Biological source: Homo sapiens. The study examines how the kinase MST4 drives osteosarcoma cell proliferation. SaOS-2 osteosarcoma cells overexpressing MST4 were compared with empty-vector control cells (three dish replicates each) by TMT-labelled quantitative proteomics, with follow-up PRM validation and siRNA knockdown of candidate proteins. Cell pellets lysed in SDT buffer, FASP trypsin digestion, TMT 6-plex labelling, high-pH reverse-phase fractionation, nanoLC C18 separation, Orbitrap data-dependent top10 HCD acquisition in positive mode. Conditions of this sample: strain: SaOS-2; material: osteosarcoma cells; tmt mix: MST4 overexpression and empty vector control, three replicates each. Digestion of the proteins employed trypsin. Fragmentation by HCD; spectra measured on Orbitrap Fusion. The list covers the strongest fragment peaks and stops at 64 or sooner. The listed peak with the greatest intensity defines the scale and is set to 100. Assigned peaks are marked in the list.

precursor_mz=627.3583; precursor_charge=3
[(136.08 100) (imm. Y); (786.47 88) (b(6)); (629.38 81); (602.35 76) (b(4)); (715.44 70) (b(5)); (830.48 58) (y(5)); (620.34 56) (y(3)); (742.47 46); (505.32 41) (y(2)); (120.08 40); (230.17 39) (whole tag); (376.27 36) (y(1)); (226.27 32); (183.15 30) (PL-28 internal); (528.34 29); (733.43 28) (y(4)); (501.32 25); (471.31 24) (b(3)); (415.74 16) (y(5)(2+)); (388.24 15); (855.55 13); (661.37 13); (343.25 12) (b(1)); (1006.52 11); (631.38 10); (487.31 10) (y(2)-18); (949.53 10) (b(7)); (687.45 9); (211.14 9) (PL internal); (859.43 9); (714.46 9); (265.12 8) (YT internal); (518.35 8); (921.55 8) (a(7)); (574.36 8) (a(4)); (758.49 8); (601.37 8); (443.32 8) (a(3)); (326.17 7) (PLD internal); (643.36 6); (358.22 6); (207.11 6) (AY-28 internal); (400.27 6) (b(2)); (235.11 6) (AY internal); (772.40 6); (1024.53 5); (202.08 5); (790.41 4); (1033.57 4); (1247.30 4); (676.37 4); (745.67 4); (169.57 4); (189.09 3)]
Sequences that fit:
1. (+229.16)-IGAMLAYTPLDEK(+229.16) - high, 99%
PTMs: a TMT 6/10/11-plex tag on the N-terminus and a TMT 6/10/11-plex tag on K13
Formula: C80[13C]8H144N16[15N]2O24S
Share of listed intensity explained: 64%
Cleavages seen: 12 of 12